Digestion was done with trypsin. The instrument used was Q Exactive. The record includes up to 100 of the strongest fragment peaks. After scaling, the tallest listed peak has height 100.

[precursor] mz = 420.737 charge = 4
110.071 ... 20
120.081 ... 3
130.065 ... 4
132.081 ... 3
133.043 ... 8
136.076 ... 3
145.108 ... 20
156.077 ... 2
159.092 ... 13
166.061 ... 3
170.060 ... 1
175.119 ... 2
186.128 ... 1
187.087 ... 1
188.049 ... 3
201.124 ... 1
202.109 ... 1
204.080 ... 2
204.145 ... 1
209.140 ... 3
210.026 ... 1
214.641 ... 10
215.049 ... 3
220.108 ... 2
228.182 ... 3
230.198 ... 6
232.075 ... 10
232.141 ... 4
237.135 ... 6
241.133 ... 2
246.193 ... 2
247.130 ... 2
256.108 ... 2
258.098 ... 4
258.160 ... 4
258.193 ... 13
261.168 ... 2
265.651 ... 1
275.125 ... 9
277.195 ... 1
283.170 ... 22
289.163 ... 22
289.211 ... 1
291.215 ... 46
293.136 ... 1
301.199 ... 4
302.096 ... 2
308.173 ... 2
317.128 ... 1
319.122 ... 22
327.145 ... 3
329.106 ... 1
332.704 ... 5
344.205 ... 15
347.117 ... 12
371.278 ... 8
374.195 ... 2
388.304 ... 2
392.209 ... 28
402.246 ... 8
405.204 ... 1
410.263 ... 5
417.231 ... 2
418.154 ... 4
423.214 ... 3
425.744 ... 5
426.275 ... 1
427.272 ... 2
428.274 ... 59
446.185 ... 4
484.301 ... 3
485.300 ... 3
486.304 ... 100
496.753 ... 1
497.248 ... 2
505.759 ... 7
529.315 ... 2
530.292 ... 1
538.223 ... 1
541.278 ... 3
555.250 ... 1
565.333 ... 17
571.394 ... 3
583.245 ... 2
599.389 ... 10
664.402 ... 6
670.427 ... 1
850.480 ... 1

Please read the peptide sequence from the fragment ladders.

Precursor neutral mass is 1678.919 Da (m/z 420.737, charge state 4+).

For the y series, read from the C-terminus and start from water plus a proton (19.018):
y1 291.215: +272.197 = K(+144.10)
y2 428.274: +137.059 = H
y3 565.333: +137.059 = H
y4 664.402: +99.069 = V
y5 850.480: +186.078 = W
Last y -> MH+ (whole peptide): 829.45 = an open gap

b series | from N-terminus | start H+ (1.007):
b1 258.193: +257.186 = L/I with the terminal +144.10
b2 371.278: +113.085 = L/I
b3 486.304: +115.026 = D
b4 599.389: +113.085 = L/I
b5 670.427: +71.038 = A

Given the precursor mass, the b ion at 670.427 and the y ion at 850.480 break bonds that are 160.03 apart: C(+57.02)

The peptide comes out as [iTRAQ4plex]-ILDIAC[Carbamidomethyl]WVHHK[iTRAQ4plex], calculated mass 1678.922 Da. Note that the steps do not separate L from I.

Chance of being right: 0.99
Annotation:
- immonium H, 110.071
- immonium C(cam), 133.043
- intact tag, 145.108
- immonium W, 159.092
- int. AC[Carbamidomethyl]-28, 204.080
- int. VH-28, 209.140
- y2^2, 214.641
- a1, 230.198
- int. AC[Carbamidomethyl], 232.075
- int. VH, 237.135
- int. HH-28, 247.130
- b1, 258.193
- int. HH, 275.125
- y3^2, 283.170
- y1, 291.215
- int. C[Carbamidomethyl]W-28, 319.122
- y4^2, 332.704
- int. C[Carbamidomethyl]W, 347.117
- b2, 371.278
- int. VHH, 374.195
- y2-18, 410.263
- y5-17^2, 417.231
- int. AC[Carbamidomethyl]W, 418.154
- int. WVH, 423.214
- y5^2, 425.744
- y2, 428.274
- int. C[Carbamidomethyl]WV, 446.185
- b3, 486.304
- y6-17^2, 497.248
- y6^2, 505.759
- y7^2, 541.278
- y3, 565.333
- a4, 571.394
- int. C[Carbamidomethyl]WVH, 583.245
- b4, 599.389
- y4, 664.402
- b5, 670.427
- y5, 850.480